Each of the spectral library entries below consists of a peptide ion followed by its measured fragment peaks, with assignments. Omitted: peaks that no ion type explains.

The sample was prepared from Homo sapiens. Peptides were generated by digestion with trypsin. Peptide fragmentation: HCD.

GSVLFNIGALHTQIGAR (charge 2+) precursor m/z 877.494
```
175.1196 : 4 = y1
226.1194 : 25 = b3-H2O
244.1300 : 25 = b3
261.1601 : 2 = internal LF
262.1187 : 5 = internal FN
303.1782 : 10 = y3
329.2196 : 6 = a4
339.2019 : 2 = b4-H2O
357.2150 : 11 = b4
375.2055 : 6 = internal LFN
416.2626 : 6 = y4
476.2881 : 4 = a5
486.2730 : 4 = b5-H2O
504.2797 : 5 = b5
512.2899 : 3 = y10^2
544.3254 : 5 = y5
568.8311 : 4 = y11^2
600.3191 : 5 = b6-H2O
601.3014 : 7 = b6-NH3
617.3438 : 1 = y12-NH3^2
618.3278 : 4 = b6
625.8560 : 8 = y12^2
645.3692 : 17 = y6
690.3829 : 2 = y13-H2O^2
699.3890 : 14 = y13^2
713.4002 : 1 = b7-H2O
714.3923 : 5 = b7-NH3
731.4072 : 6 = b7
747.4178 : 3 = y14-NH3^2
755.9354 : 11 = y14^2
764.4203 : 1 = y7-H2O
782.4301 : 34 = y7
859.4744 : 2 = b9
868.4838 : 5 = prec-H2O^2
868.9836 : 19 = prec-NH3^2
895.5124 : 22 = y8
966.5510 : 15 = y9
1005.5550 : 2 = y10-H2O
1006.5484 : 4 = y10-NH3
1023.5736 : 100 = y10
1109.6154 : 4 = b11
1136.6581 : 29 = y11
1233.6797 : 3 = y12-NH3
1250.7021 : 36 = y12
1380.7396 : 3 = y13-NH3
1397.7755 : 28 = y13
1451.8027 : 3 = b14
1510.8689 : 3 = y14
1511.8687 : 4 = y14 13C
```
Posterior probability: 99%

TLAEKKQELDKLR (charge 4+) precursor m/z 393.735
```
157.1343 : 6 = internal LA-CO
173.0932 : 18 = internal AE-CO
175.1200 : 20 = y1
185.1291 : 3 = internal LA
187.1452 : 100 = a2
197.1296 : 3 = b2-H2O
200.1413 : 3 = y3-NH3^2
201.0880 : 9 = internal AE
215.1402 : 12 = b2
240.1354 : 10 = internal EK-H2O
244.1309 : 2 = internal DK
257.1623 : 3 = y4-H2O^2
257.1983 : 3 = internal KK
258.1467 : 3 = internal EK
288.2047 : 16 = y2
322.7100 : 4 = y5^2
416.3007 : 39 = y3
442.2585 : 3 = y7-H2O^2
453.2666 : 6 = y11^3
515.3096 : 7 = y8^2
531.3278 : 27 = y4
579.3563 : 10 = y9^2
627.3853 : 4 = y5-NH3
634.8783 : 2 = y10-H2O^2
644.4142 : 11 = y5
756.4360 : 3 = y6-NH3
773.4546 : 11 = y6
883.5041 : 4 = y7-H2O
884.4903 : 6 = y7-NH3
901.5156 : 8 = y7
1029.6077 : 4 = y8
```
Posterior probability: 99%

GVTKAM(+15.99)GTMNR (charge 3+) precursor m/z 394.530
```
129.1024 : 100 = a2
157.0970 : 11 = b2
175.1188 : 5 = y1
230.1497 : 14 = a3
233.0953 : 1 = internal TM
272.1353 : 1 = y2-NH3
283.1755 : 2 = internal TKA-H2O
289.1631 : 4 = y2
301.1876 : 6 = internal TKA
420.2025 : 6 = y3
430.7242 : 2 = y8-CH4SO^2
462.7237 : 6 = y8^2
481.2470 : 8 = y9-CH4SO^2
504.2402 : 7 = b10^2
513.2471 : 27 = y9^2
521.2496 : 1 = y4
578.2703 : 10 = y5
661.3109 : 9 = y6-CH4SO
707.2906 : 2 = y6-H2O
725.3094 : 9 = y6
732.3453 : 24 = y7-CH4SO
778.3265 : 4 = y7-H2O
796.3428 : 24 = y7
```
Posterior probability: 90%
Alternatives: GVTKAMGTM(+15.99)NR (5%)

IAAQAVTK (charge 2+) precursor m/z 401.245
```
129.1023 : 53 = y1-H2O
130.0863 : 43 = y1-NH3
147.1130 : 52 = y1
157.1337 : 65 = a2
185.1286 : 42 = b2
200.1031 : 25 = internal AQ
230.1498 : 8 = y2-H2O
248.1606 : 45 = y2
271.1402 : 71 = internal AAQ
272.1602 : 6 = internal AVT
299.1715 : 8 = internal QAV
342.1773 : 46 = internal AAQA
347.2289 : 24 = y3
370.2082 : 13 = internal AQAV
418.2659 : 32 = y4
528.3137 : 6 = y5-H2O
529.2976 : 12 = y5-NH3
546.3245 : 15 = y5
617.3619 : 81 = y6
637.3673 : 9 = b7-H2O
688.3992 : 100 = y7
```
Posterior probability: 99%

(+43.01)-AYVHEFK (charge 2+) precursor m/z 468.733
```
120.0807 : 3 = imm F
129.1022 : 18 = y1-H2O
130.0862 : 11 = y1-NH3
136.0757 : 100 = imm Y
147.1128 : 17 = y1
209.1393 : 3 = internal VH-CO
235.1440 : 11 = internal YV-CO
237.1345 : 16 = internal VH
239.1136 : 7 = internal HE-CO
249.0981 : 7 = internal HE-H2O
263.1392 : 2 = internal YV
267.1087 : 47 = internal HE
276.1701 : 2 = y2-H2O
278.1133 : 15 = b2
280.6448 : 9 = y4^2
294.1812 : 21 = y2
330.1793 : 9 = y5^2
366.1770 : 30 = internal VHE
377.1819 : 2 = b3
396.1660 : 11 = internal HEF-H2O
400.1979 : 10 = internal YVH
405.2131 : 19 = y3-H2O
411.7107 : 7 = y6^2
414.1771 : 10 = internal HEF
423.2233 : 16 = y3
513.2466 : 5 = internal VHEF
514.2399 : 3 = b4
529.2405 : 9 = internal YVHE
542.2720 : 5 = y4-H2O
560.2823 : 46 = y4
641.3411 : 2 = y5-H2O
643.2848 : 3 = b5
659.3509 : 33 = y5
822.4137 : 12 = y6
```
Posterior probability: 99%